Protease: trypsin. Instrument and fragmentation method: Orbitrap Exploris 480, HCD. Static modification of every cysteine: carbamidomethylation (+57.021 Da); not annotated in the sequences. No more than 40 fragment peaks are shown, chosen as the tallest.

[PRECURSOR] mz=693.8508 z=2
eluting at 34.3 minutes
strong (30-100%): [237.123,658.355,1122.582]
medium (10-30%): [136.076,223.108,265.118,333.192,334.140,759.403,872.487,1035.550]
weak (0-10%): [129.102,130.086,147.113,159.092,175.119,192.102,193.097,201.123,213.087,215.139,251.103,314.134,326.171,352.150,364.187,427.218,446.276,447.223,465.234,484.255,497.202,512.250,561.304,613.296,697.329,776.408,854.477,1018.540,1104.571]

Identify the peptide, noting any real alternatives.
1. TYSYLTPDLWK, 99%

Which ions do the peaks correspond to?
129.10 = y1-H2O, 130.09 = y1-NH3, 136.08 = Y immonium, 147.11 = y1, 159.09 = W immonium, 213.09 = PD internal, 215.14 = LT internal, 223.11 = YS-CO internal, 237.12 = a2, 251.10 = YS internal, 265.12 = b2, 314.13 = TPD internal, 326.17 = PDL internal, 333.19 = y2, 334.14 = b3-H2O, 352.15 = b3, 364.19 = SYL internal, 427.22 = LTPD internal, 446.28 = y3, 465.23 = SYLT internal, 497.20 = b4-H2O, 512.25 = PDLW internal, 561.30 = y4, 658.36 = y5, 759.40 = y6, 854.48 = y7-H2O, 872.49 = y7, 1035.55 = y8, 1104.57 = y9-H2O, 1122.58 = y9

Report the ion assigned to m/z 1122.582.
The peak at m/z 1122.582 is assigned to y9, which represents the last 9 residues (SYLTPDLWK), charge 1+.

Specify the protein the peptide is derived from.
Small ribosomal subunit protein uS5 (RPS2, P15880), residues 247 to 257.